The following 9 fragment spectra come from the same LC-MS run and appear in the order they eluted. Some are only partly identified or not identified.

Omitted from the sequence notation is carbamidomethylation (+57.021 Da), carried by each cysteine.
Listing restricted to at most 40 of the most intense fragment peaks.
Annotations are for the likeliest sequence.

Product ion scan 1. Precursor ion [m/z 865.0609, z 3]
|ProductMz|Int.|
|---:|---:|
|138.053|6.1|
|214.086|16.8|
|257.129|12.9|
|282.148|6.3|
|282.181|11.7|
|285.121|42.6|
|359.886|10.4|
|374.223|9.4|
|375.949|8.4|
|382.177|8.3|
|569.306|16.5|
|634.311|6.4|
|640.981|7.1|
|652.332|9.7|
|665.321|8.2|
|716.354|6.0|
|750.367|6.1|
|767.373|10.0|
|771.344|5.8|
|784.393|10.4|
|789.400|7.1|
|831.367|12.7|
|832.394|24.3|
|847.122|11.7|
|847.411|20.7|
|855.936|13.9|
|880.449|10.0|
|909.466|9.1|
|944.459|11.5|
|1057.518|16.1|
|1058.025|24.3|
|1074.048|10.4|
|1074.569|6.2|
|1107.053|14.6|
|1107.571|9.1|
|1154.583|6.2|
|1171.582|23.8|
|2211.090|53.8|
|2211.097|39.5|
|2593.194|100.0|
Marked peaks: 214.086 b_3-H3PO4 | 282.148 int(PPS) | 285.121 b_4-H3PO4 | 382.177 b_5-H3PO4 | 569.306 y_5 | 665.321 b_8-H3PO4 | 767.373 y_7-CH4SO | 831.367 y_7 | 832.394 p-H3PO4+++ | 880.449 y_8-CH4SO | 944.459 y_8 | 1171.582 y_11 | 2211.090 y_22
Assignment: S[Phospho]GSAPPSVEGSLAAMGGLLDM[Oxidation]PTSHK
Estimated confidence: toss-up, 55%
Close rivals: SGS[Phospho]APPSVEGSLAAMGGLLDM[Oxidation]PTSHK, long shot, 35%
Too few site-determining ions to place the modification firmly.

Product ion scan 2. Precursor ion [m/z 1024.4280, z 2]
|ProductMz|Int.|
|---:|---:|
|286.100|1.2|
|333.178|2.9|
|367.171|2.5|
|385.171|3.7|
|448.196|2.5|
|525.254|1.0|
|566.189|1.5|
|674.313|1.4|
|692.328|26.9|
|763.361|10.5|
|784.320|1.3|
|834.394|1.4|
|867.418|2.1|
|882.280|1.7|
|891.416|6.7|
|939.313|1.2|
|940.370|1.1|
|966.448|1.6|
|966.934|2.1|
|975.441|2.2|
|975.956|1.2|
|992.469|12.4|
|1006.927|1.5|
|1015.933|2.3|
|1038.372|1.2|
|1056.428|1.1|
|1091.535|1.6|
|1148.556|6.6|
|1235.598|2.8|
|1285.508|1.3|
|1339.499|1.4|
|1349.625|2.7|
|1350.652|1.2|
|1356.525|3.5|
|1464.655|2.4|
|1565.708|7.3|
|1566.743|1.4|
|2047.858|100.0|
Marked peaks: 286.100 b_3-H3PO4 | 333.178 y_3 | 385.171 b_4-H3PO4 | 448.196 y_4 | 566.189 b_5-H2O | 674.313 y_6-H2O | 692.328 y_6 | 763.361 y_7 | 834.394 y_8 | 867.418 y_18-H2O++ | 882.280 b_8-H2O | 891.416 y_9 | 939.313 b_9-H2O | 975.441 p-H3PO4++ | 992.469 y_10 | 1015.933 p-NH3++ | 1038.372 b_10-H2O | 1091.535 y_11 | 1148.556 y_12 | 1235.598 y_13 | 1285.508 b_13 | 1339.499 b_14-NH3 | 1349.625 y_14 | 1356.525 b_14 | 1464.655 y_15 | 1565.708 y_16 | 2047.858 p
Assignment: ES[Phospho]SVTDNSGVTGAAPFDGEK
Estimated confidence: toss-up, 55%
Close rivals: ESS[Phospho]VTDNSGVTGAAPFDGEK, toss-up, 45%
Too few site-determining ions to place the modification firmly.

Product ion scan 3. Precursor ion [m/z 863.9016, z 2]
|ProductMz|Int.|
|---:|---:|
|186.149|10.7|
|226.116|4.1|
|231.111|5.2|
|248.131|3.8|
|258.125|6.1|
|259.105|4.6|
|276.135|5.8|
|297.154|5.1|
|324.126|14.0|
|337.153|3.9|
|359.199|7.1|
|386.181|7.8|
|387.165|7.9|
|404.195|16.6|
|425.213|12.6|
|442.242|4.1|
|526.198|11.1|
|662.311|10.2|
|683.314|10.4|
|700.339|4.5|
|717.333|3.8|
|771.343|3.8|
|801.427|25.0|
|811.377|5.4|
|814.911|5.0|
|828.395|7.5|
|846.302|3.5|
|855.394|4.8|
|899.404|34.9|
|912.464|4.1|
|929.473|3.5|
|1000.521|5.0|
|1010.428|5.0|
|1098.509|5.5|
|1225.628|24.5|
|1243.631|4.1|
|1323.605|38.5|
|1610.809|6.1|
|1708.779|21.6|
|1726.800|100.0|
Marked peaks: 226.116 int(QP) | 258.125 b_2-H2O | 259.105 b_2-NH3 | 276.135 b_2 | 297.154 int(PQA) | 359.199 y_3 | 386.181 b_3-H2O | 387.165 b_3-NH3 | 404.195 b_3 | 425.213 int(QPQA) | 526.198 y_4 | 662.311 y_11++ | 683.314 b_6-NH3 | 700.339 b_6 | 717.333 y_12-H2O++ | 801.427 y_7-H3PO4 | 811.377 b_7-NH3 | 814.911 p-H3PO4++ | 828.395 b_7 | 855.394 p-NH3++ | 899.404 y_7 | 929.473 y_8-H3PO4 | 1000.521 y_9-H3PO4 | 1010.428 y_8-NH3 | 1098.509 y_9 | 1225.628 y_11-H3PO4 | 1323.605 y_11 | 1726.800 p
Assignment: QFQPQAQPYIS[Phospho]PSR
Estimated confidence: very likely, 95%
Close rivals: nothing close
Precursor error: +0.6 ppm

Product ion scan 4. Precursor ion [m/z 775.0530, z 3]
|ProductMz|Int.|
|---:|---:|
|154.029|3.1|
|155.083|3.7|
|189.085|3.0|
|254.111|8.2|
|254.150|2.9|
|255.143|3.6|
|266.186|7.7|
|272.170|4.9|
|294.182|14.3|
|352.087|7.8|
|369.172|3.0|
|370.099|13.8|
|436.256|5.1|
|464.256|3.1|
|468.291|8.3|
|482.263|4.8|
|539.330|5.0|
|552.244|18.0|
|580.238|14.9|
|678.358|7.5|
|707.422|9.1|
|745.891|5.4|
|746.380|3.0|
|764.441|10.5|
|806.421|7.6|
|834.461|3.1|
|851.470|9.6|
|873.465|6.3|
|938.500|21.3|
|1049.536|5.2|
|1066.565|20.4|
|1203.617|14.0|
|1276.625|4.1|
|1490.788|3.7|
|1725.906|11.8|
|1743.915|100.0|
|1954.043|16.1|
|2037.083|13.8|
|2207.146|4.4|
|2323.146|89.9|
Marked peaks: 189.085 b_2 | 254.150 int(PGV) | 255.143 y_2-NH3 | 272.170 y_2 | 294.182 int(PVP) | 352.087 b_3-H2O | 369.172 b_4-H3PO4 | 370.099 b_3 | 436.256 int(PAAPV) | 468.291 y_4 | 482.263 b_5-H3PO4 | 539.330 y_5 | 552.244 a_5 | 580.238 b_5 | 707.422 y_7 | 745.891 y_15++ | 764.441 y_8 | 851.470 y_9 | 938.500 y_10 | 1049.536 y_11-NH3 | 1066.565 y_11 | 1203.617 y_12 | 1490.788 y_15 | 1725.906 y_18-H2O | 1743.915 y_18 | 1954.043 y_20 | 2037.083 y_21-H3PO4 | 2323.146 p
Assignment: STT[Phospho]PIPGVSSLHQSSGPAAPVPR
Estimated confidence: very likely, 85%
Close rivals: S[Phospho]TTPIPGVSSLHQSSGPAAPVPR, long shot, 10%
Too few site-determining ions to place the modification firmly.
Precursor error: +0.1 ppm

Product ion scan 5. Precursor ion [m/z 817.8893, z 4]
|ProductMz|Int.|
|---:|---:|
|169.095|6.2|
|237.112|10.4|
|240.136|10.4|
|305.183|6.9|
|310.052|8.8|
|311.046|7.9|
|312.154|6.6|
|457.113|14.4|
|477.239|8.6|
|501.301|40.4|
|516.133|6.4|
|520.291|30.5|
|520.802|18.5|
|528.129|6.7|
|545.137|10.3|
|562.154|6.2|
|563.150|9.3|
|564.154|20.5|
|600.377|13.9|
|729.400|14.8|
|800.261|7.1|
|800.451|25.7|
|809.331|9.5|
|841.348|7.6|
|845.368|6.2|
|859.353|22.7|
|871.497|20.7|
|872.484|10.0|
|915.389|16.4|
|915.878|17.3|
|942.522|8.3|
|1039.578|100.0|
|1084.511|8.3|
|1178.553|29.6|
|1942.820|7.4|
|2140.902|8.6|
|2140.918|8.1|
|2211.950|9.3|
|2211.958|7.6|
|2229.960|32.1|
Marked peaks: 240.136 int(APA) | 305.183 y_3 | 501.301 y_5 | 520.291 y_11++ | 600.377 y_6 | 729.400 y_7 | 800.451 y_8 | 841.348 b_7-H2O | 859.353 b_7 | 871.497 y_9 | 915.389 b_16++ | 942.522 y_10 | 1039.578 y_11 | 1942.820 b_17 | 2140.918 b_19-H2O | 2211.950 b_20-H2O | 2229.960 b_20
Assignment: NNKEEEDPTDKDDGELLESAPAAAEVPVASK
Estimated confidence: very likely, 90%
Close rivals: nothing close
Precursor error: +0.4 ppm

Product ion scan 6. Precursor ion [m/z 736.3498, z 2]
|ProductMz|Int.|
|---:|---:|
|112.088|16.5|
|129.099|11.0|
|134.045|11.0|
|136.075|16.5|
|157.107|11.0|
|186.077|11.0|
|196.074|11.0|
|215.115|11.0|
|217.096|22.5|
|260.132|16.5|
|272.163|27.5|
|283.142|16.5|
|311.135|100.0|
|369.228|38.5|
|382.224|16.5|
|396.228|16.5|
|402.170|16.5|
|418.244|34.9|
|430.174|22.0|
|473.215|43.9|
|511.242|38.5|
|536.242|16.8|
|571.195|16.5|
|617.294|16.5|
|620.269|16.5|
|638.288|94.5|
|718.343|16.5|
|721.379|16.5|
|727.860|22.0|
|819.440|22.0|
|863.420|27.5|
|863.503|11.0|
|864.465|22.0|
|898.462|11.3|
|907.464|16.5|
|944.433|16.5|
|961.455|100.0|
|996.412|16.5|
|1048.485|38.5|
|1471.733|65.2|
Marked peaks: 112.088 imm(R-NH3) | 157.107 y_1-H2O | 272.163 int(ALS) | 283.142 a_3 | 311.135 b_3 | 369.228 y_3 | 511.242 b_5 | 721.379 b_7 | 944.433 y_8-NH3 | 961.455 y_8 | 1048.485 y_9
Assignment: [Gln->pyro-Glu]-QQALSPLNTS[Phospho]PPR
Estimated confidence: likely, 75%
Close rivals: [Gln->pyro-Glu]-QQALSPLNT[Phospho]SPPR, long shot, 10%
Too few site-determining ions to place the modification firmly.

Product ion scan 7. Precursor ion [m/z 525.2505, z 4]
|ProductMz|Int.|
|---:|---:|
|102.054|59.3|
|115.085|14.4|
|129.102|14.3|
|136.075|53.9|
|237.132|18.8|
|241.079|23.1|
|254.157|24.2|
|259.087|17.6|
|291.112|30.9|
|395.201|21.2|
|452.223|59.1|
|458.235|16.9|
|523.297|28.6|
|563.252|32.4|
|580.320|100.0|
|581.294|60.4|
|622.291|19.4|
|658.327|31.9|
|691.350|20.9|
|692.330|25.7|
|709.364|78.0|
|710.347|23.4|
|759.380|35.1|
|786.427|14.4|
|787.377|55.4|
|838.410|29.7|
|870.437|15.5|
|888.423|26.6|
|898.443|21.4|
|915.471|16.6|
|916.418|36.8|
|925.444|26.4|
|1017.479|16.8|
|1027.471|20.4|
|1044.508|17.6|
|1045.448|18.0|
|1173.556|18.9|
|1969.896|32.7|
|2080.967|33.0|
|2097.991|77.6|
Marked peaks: 102.054 imm(E) | 129.102 y_1-H2O | 136.075 imm(Y) | 458.235 b_8++ | 523.297 y_4 | 580.320 y_5 | 622.291 b_11-NH3++ | 691.350 y_6-H2O | 692.330 y_6-NH3 | 709.364 y_6 | 786.427 b_7 | 838.410 y_7 | 898.443 b_8-NH3 | 915.471 b_8 | 925.444 y_8 | 1027.471 b_9-NH3 | 1044.508 b_9 | 1173.556 b_10 | 1969.896 y_17 | 2097.991 p
Assignment: KPRPSYGEEESEEGGYRK
Estimated confidence: near certain, 99%
Close rivals: nothing close
Precursor error: -1.6 ppm

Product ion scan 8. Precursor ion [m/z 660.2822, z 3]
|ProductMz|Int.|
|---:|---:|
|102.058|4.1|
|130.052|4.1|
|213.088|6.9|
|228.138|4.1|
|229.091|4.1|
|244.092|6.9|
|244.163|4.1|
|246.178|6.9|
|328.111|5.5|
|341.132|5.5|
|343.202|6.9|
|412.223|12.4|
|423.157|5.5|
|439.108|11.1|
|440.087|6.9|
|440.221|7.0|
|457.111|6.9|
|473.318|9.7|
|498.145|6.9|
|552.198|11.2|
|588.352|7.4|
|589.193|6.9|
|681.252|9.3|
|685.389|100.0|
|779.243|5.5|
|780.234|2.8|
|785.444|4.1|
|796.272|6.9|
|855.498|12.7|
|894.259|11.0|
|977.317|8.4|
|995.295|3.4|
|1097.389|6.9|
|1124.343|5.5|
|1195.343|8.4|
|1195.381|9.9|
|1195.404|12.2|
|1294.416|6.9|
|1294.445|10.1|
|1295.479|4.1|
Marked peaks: 213.088 int(PD) | 244.092 int(DAG) | 246.178 y_2 | 341.132 b_6-H3PO4++ | 343.202 y_7++ | 423.157 b_4-H3PO4 | 498.145 b_8++ | 552.198 b_5-H3PO4 | 589.193 b_10-H2O++ | 681.252 b_6-H3PO4 | 685.389 y_7 | 796.272 b_7-H3PO4 | 855.498 y_9 | 894.259 b_7 | 995.295 b_8 | 1097.389 b_10-H3PO4 | 1124.343 b_9 | 1195.381 b_10 | 1294.445 b_11
Assignment: HS[Phospho]ESEEDTEAVPDAGVVK
Estimated confidence: toss-up, 60%
Close rivals: HSES[Phospho]EEDTEAVPDAGVVK, toss-up, 40%
Too few site-determining ions to place the modification firmly.

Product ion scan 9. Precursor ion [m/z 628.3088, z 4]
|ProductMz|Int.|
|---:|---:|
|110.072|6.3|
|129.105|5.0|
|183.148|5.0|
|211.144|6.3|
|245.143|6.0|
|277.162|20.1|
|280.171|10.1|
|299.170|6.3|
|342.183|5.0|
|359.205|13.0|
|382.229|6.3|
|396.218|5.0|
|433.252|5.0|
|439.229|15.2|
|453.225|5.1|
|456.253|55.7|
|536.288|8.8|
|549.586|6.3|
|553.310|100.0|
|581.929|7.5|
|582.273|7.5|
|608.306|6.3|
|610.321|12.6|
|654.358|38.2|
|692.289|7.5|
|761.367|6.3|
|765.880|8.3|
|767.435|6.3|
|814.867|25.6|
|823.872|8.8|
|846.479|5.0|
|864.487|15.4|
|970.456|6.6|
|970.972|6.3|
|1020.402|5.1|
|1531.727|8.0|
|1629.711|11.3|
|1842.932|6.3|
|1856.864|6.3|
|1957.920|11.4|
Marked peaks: 110.072 imm(H) | 183.148 int(PL-CO) | 211.144 int(PL) | 277.162 y_5++ | 342.183 y_3-NH3 | 359.205 y_3 | 382.229 b_3-H3PO4 | 439.229 y_4-NH3 | 456.253 y_4 | 536.288 y_5-NH3 | 549.586 b_15+++ | 553.310 y_5 | 581.929 b_16+++ | 654.358 y_6 | 692.289 b_5 | 767.435 y_7 | 814.867 b_15-H2O++ | 823.872 b_15++ | 846.479 y_8-H2O | 864.487 y_8 | 970.456 b_18-H2O++ | 1629.711 b_15-NH3 | 1856.864 b_17 | 1957.920 b_18
Assignment: RRS[Phospho]PDSTGTHSSPLSPLTPPPSR
Estimated confidence: likely, 70%
Close rivals: RRSPDSTGTHSS[Phospho]PLSPLTPPPSR, long shot, 10%; RRSPDSTGTHSSPLS[Phospho]PLTPPPSR, long shot, 5%
Too few site-determining ions to place the modification firmly.

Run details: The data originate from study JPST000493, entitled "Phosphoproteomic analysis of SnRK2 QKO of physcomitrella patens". Experimental condition: organism: Physcomitrella patens. Digest: trypsin. What were the spectra measured on? TripleTOF 5600.